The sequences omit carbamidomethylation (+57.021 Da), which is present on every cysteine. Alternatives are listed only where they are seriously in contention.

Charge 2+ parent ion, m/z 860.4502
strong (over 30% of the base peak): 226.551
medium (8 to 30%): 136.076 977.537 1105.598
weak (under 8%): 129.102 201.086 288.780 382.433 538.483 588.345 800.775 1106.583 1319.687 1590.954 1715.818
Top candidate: AESLDVQFELLQTAR
Match confidence: 90%
Other contenders: nothing close
Modified residues: none | Precursor mass error: +1.1 ppm | Explained intensity: 24% | Cleavages seen: 5 of 14 | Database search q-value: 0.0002 | Neutral mass: 1718.886 Da
Peak annotations: 201.086 [b2], 588.345 [y5], 977.537 [y8], 1105.598 [y9], 1319.687 [y11]

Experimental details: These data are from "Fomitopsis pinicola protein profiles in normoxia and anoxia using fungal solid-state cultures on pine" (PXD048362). Species: Fomitopsis pinicola. Proteins were subjected to digestion with trypsin. Spectra were acquired on Orbitrap Exploris 480.